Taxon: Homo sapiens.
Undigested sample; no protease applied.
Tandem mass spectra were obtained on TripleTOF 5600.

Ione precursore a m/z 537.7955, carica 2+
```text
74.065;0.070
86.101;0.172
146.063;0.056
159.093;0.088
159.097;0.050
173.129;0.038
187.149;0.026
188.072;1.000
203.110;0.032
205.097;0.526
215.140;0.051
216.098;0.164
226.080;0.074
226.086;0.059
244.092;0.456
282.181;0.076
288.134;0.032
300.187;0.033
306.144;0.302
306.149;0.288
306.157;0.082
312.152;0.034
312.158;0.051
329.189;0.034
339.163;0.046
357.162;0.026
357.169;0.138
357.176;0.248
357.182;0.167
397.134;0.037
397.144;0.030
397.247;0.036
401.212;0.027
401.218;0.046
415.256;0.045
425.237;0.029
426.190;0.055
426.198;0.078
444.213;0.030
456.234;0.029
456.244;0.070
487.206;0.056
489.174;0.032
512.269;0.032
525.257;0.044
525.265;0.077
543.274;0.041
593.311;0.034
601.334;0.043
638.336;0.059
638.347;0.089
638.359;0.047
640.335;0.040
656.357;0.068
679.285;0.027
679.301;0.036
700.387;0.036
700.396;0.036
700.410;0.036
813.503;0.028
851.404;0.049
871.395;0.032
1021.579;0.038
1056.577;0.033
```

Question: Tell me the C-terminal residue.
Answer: Tryptophan, symbol W.

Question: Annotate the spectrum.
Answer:
205.097,y1+
306.144,y2+
244.092,b2+
357.176,b3+
456.244,b4+
543.274,b5+
656.357,b6+
288.134,y2-H2O+
401.218,y3-H2O+
601.334,y5-H2O+
700.396,y6-H2O+
226.080,b2-H2O+
339.163,b3-H2O+
525.265,b5-H2O+
638.347,b6-H2O+
216.098,a2+
215.140,internal LT
415.256,internal SLLT
159.093,W immonium

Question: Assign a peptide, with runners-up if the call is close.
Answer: NEIVSLLTW, secure

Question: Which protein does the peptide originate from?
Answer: Exocyst complex component 3 (EXOC3, O60645), residues 334 to 342.

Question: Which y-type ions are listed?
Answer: y1 and y2.

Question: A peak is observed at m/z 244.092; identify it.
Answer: m/z 244.092 is b2+: the first 2 residues (NE), charge 1+.

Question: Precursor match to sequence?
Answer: The error is +0.7 ppm relative to the theoretical m/z of 537.7951.